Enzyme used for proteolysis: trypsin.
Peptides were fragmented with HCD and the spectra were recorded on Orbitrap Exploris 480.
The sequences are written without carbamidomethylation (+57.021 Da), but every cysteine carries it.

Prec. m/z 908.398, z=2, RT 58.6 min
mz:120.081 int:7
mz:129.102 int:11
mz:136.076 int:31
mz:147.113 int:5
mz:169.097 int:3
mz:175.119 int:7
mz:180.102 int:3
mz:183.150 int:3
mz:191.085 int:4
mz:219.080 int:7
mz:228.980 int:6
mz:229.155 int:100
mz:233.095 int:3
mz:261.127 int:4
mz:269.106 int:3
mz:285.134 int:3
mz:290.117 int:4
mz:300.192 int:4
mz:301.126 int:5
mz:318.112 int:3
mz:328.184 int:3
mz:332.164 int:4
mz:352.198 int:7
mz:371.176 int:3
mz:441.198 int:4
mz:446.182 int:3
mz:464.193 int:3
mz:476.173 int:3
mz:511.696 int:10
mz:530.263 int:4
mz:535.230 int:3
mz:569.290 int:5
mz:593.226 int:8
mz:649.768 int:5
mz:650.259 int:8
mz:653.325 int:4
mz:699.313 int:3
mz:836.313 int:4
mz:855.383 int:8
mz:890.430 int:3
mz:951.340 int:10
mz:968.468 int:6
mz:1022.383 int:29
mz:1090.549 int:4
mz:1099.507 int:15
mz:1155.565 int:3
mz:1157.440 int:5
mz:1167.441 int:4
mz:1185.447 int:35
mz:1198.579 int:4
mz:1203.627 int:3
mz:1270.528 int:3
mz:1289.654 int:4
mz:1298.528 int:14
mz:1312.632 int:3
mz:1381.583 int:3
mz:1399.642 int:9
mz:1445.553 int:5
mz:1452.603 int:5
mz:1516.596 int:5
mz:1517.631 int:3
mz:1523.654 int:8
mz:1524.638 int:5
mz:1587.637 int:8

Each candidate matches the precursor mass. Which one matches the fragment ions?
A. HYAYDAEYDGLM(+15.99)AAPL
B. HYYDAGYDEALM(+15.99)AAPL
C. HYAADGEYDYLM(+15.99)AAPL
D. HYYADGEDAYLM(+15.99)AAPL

Choose D, HYYADGEDAYLM(+15.99)AAPL. b and y ions matched: 12 for A, 12 for B, 12 for C and 18 for D.

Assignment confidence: 0.99
Labelled peaks:
Y immonium: 136.076
internal AP: 169.097
internal M(+15.99)A-CO: 191.085
internal M(+15.99)A: 219.080
y2: 229.155
internal LM(+15.99): 261.127
internal M(+15.99)AA: 290.117
y3: 300.192
b2: 301.126
internal LM(+15.99)A: 332.164
b3-H2O: 446.182
b3: 464.193
b8++: 476.173
b9++: 511.696
b4: 535.230
b10++: 593.226
b11++: 649.768
b5: 650.259
b7: 836.313
b8: 951.340
b9: 1022.383
b10-H2O: 1167.441
b10: 1185.447
a11: 1270.528
b11: 1298.528
b12: 1445.553
b13-CH4SO: 1452.603
b13: 1516.596
b14: 1587.637